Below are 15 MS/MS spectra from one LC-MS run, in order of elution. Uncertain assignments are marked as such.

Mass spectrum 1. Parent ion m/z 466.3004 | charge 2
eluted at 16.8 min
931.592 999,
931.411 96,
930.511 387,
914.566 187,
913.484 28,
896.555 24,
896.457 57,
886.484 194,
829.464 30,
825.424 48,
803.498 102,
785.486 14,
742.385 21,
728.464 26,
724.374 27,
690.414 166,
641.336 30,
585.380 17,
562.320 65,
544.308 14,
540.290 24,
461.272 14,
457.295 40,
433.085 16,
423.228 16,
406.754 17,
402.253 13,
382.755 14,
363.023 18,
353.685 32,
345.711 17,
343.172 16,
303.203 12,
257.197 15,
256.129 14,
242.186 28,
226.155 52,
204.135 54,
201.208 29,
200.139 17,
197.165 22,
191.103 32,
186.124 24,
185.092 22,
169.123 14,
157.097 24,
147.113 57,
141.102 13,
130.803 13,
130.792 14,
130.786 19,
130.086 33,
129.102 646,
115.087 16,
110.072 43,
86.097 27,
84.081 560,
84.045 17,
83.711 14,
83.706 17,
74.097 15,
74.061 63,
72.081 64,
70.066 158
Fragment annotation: {"147.113": "y1", "204.135": "y2", "303.203": "y3", "461.272": "y5", "562.320": "y6", "690.414": "y7", "345.711": "y7(2+)", "803.498": "y8", "402.253": "y8(2+)", "242.186": "b2", "728.464": "b7", "785.486": "b8", "129.102": "y1-H2O", "130.086": "y1-NH3", "186.124": "y2-H2O", "544.308": "y6-H2O", "457.295": "p-H2O(2+)", "931.592": "p", "72.081": "V immonium", "74.061": "T immonium", "84.081": "K-NH3 immonium", "86.097": "L/I immonium"}
First choice: KLKTGTVGK, 0.99
Formula: C41H78N12O12; Cleavages seen: 7 of 8; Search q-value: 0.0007; Protein match: Kanadaptin (SLC4A1AP, Q9BWU0); Residues: 564-572; Organism: Homo sapiens; Stretches of unproven order: G5-T6

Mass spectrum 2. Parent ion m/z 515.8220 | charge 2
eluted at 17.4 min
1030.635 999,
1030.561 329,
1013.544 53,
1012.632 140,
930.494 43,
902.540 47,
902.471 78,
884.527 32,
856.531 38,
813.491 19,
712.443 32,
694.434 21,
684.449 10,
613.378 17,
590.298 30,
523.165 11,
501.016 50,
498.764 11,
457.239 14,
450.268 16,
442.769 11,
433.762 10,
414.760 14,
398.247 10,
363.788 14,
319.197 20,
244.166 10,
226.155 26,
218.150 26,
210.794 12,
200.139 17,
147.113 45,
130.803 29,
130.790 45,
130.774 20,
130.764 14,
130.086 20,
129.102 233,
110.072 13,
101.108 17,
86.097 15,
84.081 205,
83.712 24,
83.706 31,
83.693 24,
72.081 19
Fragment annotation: {"147.113": "y1", "218.150": "y2", "319.197": "y3", "398.247": "b3", "613.378": "b5", "712.443": "b6", "813.491": "b7", "884.527": "b8", "442.769": "b8(2+)", "129.102": "y1-H2O", "130.086": "y1-NH3", "200.139": "y2-H2O", "856.531": "y8-H2O", "694.434": "b6-H2O", "433.762": "b8-H2O(2+)", "684.449": "a6", "1030.635": "p", "72.081": "V immonium", "84.081": "K-NH3 immonium", "86.097": "L/I immonium", "101.108": "K immonium"}
First choice: RLQSKVTAK, 0.90
Formula: C44H83N15O13; Cleavages seen: 5 of 8; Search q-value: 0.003; Protein match: Argininosuccinate synthase (ASS1, P00966); Residues: 404-412; Organism: Homo sapiens; Stretches of unproven order: R1-Q3, S4-K5

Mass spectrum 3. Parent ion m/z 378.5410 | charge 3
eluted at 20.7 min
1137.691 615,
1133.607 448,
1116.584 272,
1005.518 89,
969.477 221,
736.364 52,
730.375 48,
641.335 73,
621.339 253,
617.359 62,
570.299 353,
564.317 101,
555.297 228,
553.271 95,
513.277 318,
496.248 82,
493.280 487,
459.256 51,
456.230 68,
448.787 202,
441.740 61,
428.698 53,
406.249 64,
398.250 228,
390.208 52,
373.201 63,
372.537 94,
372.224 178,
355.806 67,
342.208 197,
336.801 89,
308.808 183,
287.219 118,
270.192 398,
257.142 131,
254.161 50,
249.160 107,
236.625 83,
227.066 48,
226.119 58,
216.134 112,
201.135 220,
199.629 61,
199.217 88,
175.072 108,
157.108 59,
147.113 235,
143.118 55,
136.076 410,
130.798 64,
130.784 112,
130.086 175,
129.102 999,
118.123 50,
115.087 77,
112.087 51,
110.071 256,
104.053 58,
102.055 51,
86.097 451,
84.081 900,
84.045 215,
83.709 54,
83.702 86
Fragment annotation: {"147.113": "y1", "406.249": "y3", "493.280": "y4", "564.317": "y5", "621.339": "y6", "736.364": "y7", "270.192": "b2", "398.250": "b3", "199.629": "b3(2+)", "513.277": "b4", "257.142": "b4(2+)", "570.299": "b5", "641.335": "b6", "129.102": "y1-H2O", "130.086": "y1-NH3", "496.248": "b4-NH3", "553.271": "b5-NH3", "372.537": "p-H2O(3+)", "1133.607": "p", "84.045": "Q-NH3 immonium", "84.081": "K-NH3 immonium", "86.097": "L/I immonium", "104.053": "M immonium", "112.087": "R-NH3 immonium"}
First choice: RLQDGASKMK, 0.99
Formula: C46H84N16O15S; Cleavages seen: 7 of 9; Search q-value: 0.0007; Protein match: Rho family-interacting cell polarization regulator 2 (RIPOR2, Q9Y4F9); Residues: 151-160; Organism: Homo sapiens; Stretches of unproven order: R1-L2, K8-M9

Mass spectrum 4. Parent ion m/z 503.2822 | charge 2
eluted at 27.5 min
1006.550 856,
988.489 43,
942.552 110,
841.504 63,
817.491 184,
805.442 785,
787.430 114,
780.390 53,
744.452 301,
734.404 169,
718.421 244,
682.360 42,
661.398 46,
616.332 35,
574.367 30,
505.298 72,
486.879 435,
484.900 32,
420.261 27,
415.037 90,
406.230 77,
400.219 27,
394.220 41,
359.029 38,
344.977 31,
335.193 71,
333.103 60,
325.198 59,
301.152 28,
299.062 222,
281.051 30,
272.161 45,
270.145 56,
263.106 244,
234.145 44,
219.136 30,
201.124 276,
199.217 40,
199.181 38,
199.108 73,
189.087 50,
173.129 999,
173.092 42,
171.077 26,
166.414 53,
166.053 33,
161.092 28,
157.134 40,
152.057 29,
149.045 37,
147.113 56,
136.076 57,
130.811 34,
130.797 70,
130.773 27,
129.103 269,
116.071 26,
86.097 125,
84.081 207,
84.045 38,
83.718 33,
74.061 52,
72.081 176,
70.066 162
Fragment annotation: {"219.136": "y2", "505.298": "y5", "734.404": "y8", "805.442": "y9", "201.124": "b2", "272.161": "b3", "787.430": "b9", "394.220": "b9(2+)", "616.332": "y7-NH3", "173.129": "a2", "301.152": "int ATGA", "74.061": "T immonium", "84.081": "K-NH3 immonium", "86.097": "L/I immonium"}
First choice: SLATGAASKSL, 0.90
Formula: C42H76N12O16; Cleavages seen: 4 of 10; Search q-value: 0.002; Protein match: Meiosis regulator and mRNA stability factor 1 (MARF1, Q9Y4F3); Residues: 866-876; Organism: Homo sapiens; Stretches of unproven order: S1-L2, T4-A6, A7-K9, S10-L11

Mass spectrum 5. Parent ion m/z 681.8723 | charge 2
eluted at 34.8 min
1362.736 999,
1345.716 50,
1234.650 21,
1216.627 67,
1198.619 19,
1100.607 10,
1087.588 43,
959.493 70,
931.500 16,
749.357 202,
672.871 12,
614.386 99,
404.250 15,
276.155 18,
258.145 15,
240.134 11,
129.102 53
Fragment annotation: {"276.155": "y2", "404.250": "y3", "614.386": "y5", "749.357": "b6", "959.493": "b8", "1087.588": "b9", "1216.627": "b10", "129.102": "y1-H2O", "258.145": "y2-H2O", "1198.619": "b10-H2O", "931.500": "a8", "672.871": "p-H2O(2+)", "1362.736": "p"}
First choice: RVYNTDPLKEK, 0.90
Formula: C60H99N17O19; Cleavages seen: 4 of 10; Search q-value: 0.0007; Protein match: WD repeat domain phosphoinositide-interacting protein 3 (WDR45B, Q5MNZ6); Residues: 34-44; Organism: Homo sapiens; Stretches of unproven order: R1-D6, P7-L8

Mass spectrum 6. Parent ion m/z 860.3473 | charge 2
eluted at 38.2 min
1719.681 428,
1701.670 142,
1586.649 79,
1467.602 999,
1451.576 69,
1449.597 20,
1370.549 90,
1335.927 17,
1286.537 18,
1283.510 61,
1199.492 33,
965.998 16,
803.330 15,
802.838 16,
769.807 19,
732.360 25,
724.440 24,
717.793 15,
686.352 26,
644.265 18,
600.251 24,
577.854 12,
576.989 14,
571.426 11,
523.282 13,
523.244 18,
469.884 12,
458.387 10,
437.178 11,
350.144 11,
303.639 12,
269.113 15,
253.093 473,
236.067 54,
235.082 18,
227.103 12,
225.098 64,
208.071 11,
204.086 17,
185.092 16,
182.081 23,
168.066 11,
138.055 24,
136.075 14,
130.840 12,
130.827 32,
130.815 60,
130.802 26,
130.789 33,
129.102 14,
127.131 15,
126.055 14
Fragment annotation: {"182.081": "y1", "269.113": "y2", "1283.510": "y11", "1370.549": "y12", "1467.602": "y13", "802.838": "y14(2+)", "253.093": "b2", "350.144": "b3", "437.178": "b4", "1451.576": "b13", "769.807": "b14(2+)", "1449.597": "y13-H2O", "1586.649": "y14-H2O", "235.082": "b2-H2O", "225.098": "a2", "1719.681": "p", "185.092": "int PS", "136.075": "Y immonium"}
First choice: DHPSGGSYRDSYESY, 0.90
Formula: C73H98N20O29; Cleavages seen: 6 of 14; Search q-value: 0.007; Stretches of unproven order: G5-E13

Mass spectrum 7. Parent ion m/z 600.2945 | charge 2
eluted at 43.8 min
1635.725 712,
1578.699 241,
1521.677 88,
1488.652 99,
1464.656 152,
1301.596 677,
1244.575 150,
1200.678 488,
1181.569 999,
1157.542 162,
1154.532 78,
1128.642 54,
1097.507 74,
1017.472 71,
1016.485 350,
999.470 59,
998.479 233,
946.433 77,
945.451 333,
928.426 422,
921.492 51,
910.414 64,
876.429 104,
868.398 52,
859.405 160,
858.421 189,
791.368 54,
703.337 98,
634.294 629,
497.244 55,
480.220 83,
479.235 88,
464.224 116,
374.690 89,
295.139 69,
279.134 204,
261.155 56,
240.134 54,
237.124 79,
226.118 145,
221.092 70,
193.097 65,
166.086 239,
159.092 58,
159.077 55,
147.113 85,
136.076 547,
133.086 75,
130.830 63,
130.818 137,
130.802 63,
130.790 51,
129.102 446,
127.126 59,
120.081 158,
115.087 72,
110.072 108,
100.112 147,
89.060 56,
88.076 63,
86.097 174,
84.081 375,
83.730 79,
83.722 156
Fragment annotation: {"166.086": "y1", "237.124": "y2", "703.337": "y7", "226.118": "b2", "497.244": "b4", "374.690": "b7(2+)", "876.429": "b8", "479.235": "b4-H2O", "480.220": "b4-NH3", "634.294": "b6-NH3", "858.421": "b8-H2O", "859.405": "b8-NH3", "945.451": "b9-H2O", "946.433": "b9-NH3", "1016.485": "b10-H2O", "1017.472": "b10-NH3", "120.081": "F immonium"}
First choice: QPRDPGPQSAF, 0.99
Formula: C52H78N16O17; Cleavages seen: 6 of 10; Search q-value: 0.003; Protein match: Myomegalin (PDE4DIP, Q5VU43); Residues: 1197-1207; Organism: Homo sapiens; Stretches of unproven order: Q1-P2, R3-D4, P5-P7

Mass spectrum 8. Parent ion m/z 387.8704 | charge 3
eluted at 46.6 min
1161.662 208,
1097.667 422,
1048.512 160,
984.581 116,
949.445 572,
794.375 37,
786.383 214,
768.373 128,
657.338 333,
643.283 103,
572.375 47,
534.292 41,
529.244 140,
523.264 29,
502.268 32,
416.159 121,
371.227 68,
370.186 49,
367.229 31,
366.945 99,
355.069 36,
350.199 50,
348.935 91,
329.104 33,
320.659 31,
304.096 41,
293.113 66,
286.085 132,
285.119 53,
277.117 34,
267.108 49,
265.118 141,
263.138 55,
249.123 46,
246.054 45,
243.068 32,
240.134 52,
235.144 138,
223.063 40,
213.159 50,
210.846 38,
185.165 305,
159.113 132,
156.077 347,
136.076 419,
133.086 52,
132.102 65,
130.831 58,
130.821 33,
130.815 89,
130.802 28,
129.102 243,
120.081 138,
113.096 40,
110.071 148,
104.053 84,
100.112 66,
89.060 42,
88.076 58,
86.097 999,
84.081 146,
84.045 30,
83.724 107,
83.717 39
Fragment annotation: {"156.077": "y1", "285.119": "y2", "416.159": "y3", "529.244": "y4", "657.338": "y5", "786.383": "y6", "949.445": "y7", "1048.512": "y8", "213.159": "b2", "267.108": "y2-H2O", "320.659": "y5-NH3(2+)", "768.373": "y6-H2O", "185.165": "a2", "235.144": "int VY-CO", "263.138": "int VY", "265.118": "int YE-CO", "293.113": "int YE", "371.227": "int EKI", "502.268": "int EKIM", "534.292": "int YEKI", "84.045": "E-H2O immonium", "84.081": "K-NH3 immonium", "86.097": "L/I immonium", "104.053": "M immonium", "110.071": "H immonium", "136.076": "Y immonium"}
First choice: IVYEKIMEH, 0.99
Formula: C53H84N12O15S; Cleavages seen: 8 of 8; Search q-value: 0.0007; Protein match: U5 small nuclear ribonucleoprotein 200 kDa helicase (SNRNP200, O75643); Residues: 707-715; Organism: Homo sapiens; Stretches of unproven order: none

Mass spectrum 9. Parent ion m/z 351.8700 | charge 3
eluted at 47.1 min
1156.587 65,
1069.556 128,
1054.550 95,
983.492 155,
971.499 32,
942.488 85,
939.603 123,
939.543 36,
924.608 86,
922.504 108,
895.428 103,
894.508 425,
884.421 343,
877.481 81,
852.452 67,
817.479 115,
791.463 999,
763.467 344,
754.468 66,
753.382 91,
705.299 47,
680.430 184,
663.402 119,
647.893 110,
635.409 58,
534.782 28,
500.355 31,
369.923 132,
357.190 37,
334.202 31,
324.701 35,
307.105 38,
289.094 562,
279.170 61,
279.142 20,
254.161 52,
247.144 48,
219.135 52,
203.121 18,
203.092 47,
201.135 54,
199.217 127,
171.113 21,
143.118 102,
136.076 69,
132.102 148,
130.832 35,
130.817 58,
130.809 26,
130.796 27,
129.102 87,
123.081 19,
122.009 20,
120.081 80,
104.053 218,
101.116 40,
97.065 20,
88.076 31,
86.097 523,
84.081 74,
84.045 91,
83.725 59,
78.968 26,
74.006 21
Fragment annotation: {"132.102": "y1", "254.161": "b2", "663.402": "b6", "791.463": "b7", "922.504": "b8", "635.409": "a6", "763.467": "a7", "894.508": "a8", "84.045": "Q-NH3 immonium", "86.097": "L/I immonium", "104.053": "M immonium"}
First choice: RPRPGVQMI, 0.80

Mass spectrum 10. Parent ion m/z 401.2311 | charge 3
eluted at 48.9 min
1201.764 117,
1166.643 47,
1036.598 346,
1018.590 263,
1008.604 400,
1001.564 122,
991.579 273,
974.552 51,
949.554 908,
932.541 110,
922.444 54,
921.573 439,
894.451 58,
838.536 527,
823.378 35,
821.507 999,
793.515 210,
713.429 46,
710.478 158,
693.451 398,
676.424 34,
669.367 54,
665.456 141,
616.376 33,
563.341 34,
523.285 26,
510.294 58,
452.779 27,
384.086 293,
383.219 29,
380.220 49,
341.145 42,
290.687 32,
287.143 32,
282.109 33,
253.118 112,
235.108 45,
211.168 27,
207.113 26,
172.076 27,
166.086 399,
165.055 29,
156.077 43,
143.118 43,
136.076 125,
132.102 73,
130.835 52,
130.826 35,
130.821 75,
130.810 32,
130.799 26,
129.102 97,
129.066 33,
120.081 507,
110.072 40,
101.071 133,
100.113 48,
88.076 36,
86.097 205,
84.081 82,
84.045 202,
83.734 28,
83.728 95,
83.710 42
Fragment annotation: {"166.086": "y1", "253.118": "y2", "523.285": "y9(2+)", "290.687": "b5(2+)", "693.451": "b6", "821.507": "b7", "1036.598": "b9", "235.108": "y2-H2O", "563.341": "b5-NH3", "676.424": "b6-NH3", "932.541": "b8-NH3", "1018.590": "b9-H2O", "510.294": "b9-NH3(2+)", "665.456": "a6", "793.515": "a7", "1008.604": "a9", "84.045": "Q-NH3 immonium", "86.097": "L/I immonium", "101.071": "Q immonium", "120.081": "F immonium"}
First choice: RPRVALQQSF, 0.99
Formula: C53H88N18O14; Cleavages seen: 6 of 9; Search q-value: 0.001; Protein match: Disco-interacting protein 2 homolog B (DIP2B, Q9P265); Residues: 1289-1298; Organism: Homo sapiens; Stretches of unproven order: P2-A5

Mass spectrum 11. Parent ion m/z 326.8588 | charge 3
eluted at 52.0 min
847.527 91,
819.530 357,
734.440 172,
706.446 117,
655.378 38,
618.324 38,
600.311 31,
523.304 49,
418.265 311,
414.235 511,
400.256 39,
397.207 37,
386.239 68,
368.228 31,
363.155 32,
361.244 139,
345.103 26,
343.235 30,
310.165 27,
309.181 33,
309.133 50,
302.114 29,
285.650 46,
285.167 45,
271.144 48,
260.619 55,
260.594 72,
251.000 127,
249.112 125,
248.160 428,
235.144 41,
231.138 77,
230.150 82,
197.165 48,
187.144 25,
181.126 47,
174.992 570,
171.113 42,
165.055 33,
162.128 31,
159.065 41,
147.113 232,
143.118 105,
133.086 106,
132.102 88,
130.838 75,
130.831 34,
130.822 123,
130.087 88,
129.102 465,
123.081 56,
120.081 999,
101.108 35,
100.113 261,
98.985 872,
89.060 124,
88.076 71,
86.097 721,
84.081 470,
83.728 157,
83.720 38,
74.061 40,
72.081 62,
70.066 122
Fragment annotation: {"147.113": "y1", "74.061": "y1(2+)", "248.160": "y2", "361.244": "y3", "181.126": "y3(2+)", "418.265": "y4", "414.235": "b4", "618.324": "b6", "129.102": "y1-H2O", "130.087": "y1-NH3", "230.150": "y2-H2O", "343.235": "y3-H2O", "400.256": "y4-H2O", "397.207": "b4-NH3", "600.311": "b6-H2O", "101.108": "a1", "386.239": "a4", "143.118": "int IG-CO", "171.113": "int IG", "84.081": "K-NH3 immonium", "86.097": "L/I immonium", "120.081": "F immonium"}
First choice: KIGDFGLTK, 0.99
Formula: C45H75N11O13; Cleavages seen: 5 of 8; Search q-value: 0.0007; Stretches of unproven order: K1-D4

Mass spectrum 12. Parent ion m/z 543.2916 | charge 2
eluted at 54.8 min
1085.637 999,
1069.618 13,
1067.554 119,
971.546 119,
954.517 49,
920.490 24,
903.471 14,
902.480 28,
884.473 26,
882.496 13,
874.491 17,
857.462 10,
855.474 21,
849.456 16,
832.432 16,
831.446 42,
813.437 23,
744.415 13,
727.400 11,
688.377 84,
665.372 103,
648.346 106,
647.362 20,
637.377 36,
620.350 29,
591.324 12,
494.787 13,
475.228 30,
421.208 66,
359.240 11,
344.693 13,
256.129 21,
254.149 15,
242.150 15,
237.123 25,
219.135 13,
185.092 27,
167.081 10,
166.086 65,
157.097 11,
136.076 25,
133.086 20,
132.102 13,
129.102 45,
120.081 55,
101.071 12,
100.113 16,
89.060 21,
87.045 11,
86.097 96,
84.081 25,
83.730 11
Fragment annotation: {"166.086": "y1", "237.123": "y2", "421.208": "y4", "665.372": "b6", "849.456": "b8", "920.490": "b9", "647.362": "b6-H2O", "648.346": "b6-NH3", "744.415": "b7-H2O", "831.446": "b8-H2O", "832.432": "b8-NH3", "902.480": "b9-H2O", "903.471": "b9-NH3", "101.071": "a1", "637.377": "a6", "256.129": "int PSA", "120.081": "F immonium"}
First choice: QPRSPVPSAF, 0.90
Formula: C49H76N14O14; Cleavages seen: 3 of 9; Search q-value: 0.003; Protein match: Serine/arginine repetitive matrix protein 2 (SRRM2, Q9UQ35); Residues: 2446-2455; Organism: Homo sapiens; Stretches of unproven order: Q1-V6, P7-S8

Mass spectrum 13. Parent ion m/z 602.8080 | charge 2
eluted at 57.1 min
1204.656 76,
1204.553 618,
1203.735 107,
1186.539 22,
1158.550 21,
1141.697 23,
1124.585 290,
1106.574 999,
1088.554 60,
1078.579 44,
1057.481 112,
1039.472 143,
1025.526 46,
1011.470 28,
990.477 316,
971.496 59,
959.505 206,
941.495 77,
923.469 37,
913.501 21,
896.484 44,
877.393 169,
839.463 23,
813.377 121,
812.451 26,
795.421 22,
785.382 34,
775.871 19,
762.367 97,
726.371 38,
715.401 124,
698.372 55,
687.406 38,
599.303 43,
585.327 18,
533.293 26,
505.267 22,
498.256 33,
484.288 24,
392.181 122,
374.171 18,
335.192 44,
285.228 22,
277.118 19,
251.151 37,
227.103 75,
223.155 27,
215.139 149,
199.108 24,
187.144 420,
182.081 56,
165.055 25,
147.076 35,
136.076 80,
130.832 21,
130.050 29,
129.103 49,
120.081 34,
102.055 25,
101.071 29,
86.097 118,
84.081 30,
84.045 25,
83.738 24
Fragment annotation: {"335.192": "y3", "498.256": "y4", "599.303": "y5", "762.367": "y6", "877.393": "y7", "990.477": "y8", "215.139": "b2", "129.103": "y1-H2O", "187.144": "a2", "392.181": "int LDY", "505.267": "int LLDY", "84.081": "K-NH3 immonium", "86.097": "L/I immonium", "136.076": "Y immonium"}
First choice: TLLDYTYTSK, 0.99
Formula: C55H85N11O19; Cleavages seen: 6 of 9; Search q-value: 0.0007; Protein match: Kelch-like protein 6 (KLHL6, Q8WZ60); Residues: 125-134; Organism: Homo sapiens; Stretches of unproven order: T1-L2, T8-K10

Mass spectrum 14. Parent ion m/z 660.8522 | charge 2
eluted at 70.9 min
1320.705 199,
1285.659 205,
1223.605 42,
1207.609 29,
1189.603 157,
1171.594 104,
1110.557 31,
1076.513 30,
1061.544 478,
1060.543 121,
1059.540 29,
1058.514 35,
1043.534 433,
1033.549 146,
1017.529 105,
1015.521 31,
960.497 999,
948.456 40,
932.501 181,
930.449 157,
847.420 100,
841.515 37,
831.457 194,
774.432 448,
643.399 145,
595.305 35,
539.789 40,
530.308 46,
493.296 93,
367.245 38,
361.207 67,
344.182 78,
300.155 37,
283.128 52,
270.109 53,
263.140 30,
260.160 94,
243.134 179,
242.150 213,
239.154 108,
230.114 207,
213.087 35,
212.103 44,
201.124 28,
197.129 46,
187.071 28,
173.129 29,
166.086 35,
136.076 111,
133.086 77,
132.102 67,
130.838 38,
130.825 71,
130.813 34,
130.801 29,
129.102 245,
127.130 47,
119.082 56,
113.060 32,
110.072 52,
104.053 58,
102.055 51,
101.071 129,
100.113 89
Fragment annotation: {"132.102": "y1", "260.160": "y2", "361.207": "y3", "1110.557": "y9", "1207.609": "y10", "367.245": "b3", "530.308": "b4", "643.399": "b5", "774.432": "b6", "831.457": "b7", "960.497": "b8", "1061.544": "b9", "1189.603": "b10", "595.305": "b10(2+)", "242.150": "y2-H2O", "243.134": "y2-NH3", "344.182": "y3-NH3", "1043.534": "b9-H2O", "1171.594": "b10-H2O", "932.501": "a8", "1033.549": "a9", "1320.705": "p", "187.071": "int GE", "212.103": "int TQ-H2O", "230.114": "int TQ", "101.071": "Q immonium", "102.055": "E immonium", "104.053": "M immonium", "136.076": "Y immonium"}
First choice: LPRYLMGETQL, 0.99
Formula: C59H97N15O17S; Cleavages seen: 10 of 10; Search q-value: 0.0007; Protein match: rRNA-processing protein UTP23 homolog (UTP23, Q9BRU9); Residues: 49-59; Organism: Homo sapiens; Stretches of unproven order: none

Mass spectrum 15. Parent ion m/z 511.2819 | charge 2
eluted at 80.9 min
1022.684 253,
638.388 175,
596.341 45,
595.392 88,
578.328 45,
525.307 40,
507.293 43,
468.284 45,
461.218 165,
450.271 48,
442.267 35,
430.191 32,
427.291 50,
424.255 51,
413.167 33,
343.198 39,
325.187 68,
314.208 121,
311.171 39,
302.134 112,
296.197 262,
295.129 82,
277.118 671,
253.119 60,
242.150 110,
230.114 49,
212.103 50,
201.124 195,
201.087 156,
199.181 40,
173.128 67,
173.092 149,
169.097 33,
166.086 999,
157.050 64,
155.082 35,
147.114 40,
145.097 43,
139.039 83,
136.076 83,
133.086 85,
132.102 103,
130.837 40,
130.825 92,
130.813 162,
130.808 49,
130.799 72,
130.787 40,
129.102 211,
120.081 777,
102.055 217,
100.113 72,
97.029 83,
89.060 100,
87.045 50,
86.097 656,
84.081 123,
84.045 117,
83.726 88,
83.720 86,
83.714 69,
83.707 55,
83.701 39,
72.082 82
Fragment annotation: {"166.086": "y1", "295.129": "y2", "201.124": "b2", "314.208": "b3", "427.291": "b4", "277.118": "y2-H2O", "296.197": "b3-H2O", "638.388": "b6-H2O", "173.128": "a2", "145.097": "int TA-CO", "155.082": "int TA-H2O", "173.092": "int TA", "201.087": "int AE", "212.103": "int QT-H2O", "230.114": "int QT", "242.150": "int LQ", "302.134": "int TAE", "325.187": "int LQT-H2O", "343.198": "int LQT", "430.191": "int QTAE", "442.267": "int SILQ", "84.045": "E-H2O immonium", "86.097": "L/I immonium", "102.055": "E immonium", "120.081": "F immonium"}
First choice: ISILQTAEF, 0.99
Formula: C47H76N10O15; Cleavages seen: 5 of 8; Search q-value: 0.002; Protein match: Importin subunit alpha-5 (KPNA1, P52294); Residues: 386-394; Organism: Homo sapiens; Stretches of unproven order: I1-S2, Q5-A7

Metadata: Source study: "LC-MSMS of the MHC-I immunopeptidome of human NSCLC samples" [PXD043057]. The origin of the sample is Homo sapiens. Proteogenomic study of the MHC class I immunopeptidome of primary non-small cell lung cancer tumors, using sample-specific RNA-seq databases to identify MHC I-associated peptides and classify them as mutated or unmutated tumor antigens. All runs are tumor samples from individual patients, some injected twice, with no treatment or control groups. Sample details: material: lung tumor tissue; clinical group: non-small cell lung carcinoma; extract: MHC class I immunoprecipitation (W6/32), eluted peptides. The workflow contained no protease digestion step. The instrument was orbitrap.